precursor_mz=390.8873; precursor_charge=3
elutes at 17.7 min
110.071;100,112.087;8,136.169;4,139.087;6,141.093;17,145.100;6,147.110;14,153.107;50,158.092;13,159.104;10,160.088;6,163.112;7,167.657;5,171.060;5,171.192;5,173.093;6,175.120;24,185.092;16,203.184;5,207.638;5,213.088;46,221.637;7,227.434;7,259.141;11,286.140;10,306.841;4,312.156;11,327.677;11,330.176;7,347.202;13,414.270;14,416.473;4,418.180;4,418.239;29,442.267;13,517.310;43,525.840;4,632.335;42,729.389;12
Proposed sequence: (itraq8)-HPDVAATR
Probability: 99%
Modified residues: an iTRAQ 8-plex tag on the N-terminus
Chemical formula: C43[13C]7H83N16[15N]O15
Monoisotopic mass: 1169.6460 Da
Mass error: -5.0 ppm
Explained intensity: 72%
Bond coverage: 6 of 7
Precursor neutral mass: 1169.640 Da
Annotated peaks:
175.120 → y1
347.202 → y3
418.239 → y4
517.310 → y5
632.335 → y6
729.389 → y7
442.267 → b1
221.637 → b1²⁺
327.677 → b3²⁺
158.092 → y1-NH3
259.141 → y2-NH3
330.176 → y3-NH3
414.270 → a1
173.093 → AT internal
185.092 → PD-CO internal
213.088 → PD internal
286.140 → DVA internal
312.156 → PDV internal
110.071 → imm. H
112.087 → imm. R-NH3

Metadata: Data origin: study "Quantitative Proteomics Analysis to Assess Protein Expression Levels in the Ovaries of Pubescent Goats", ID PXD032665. Organism: Capra hircus. Peptides were produced with trypsin as the protease. Mass spectrometer used: Q Exactive HF.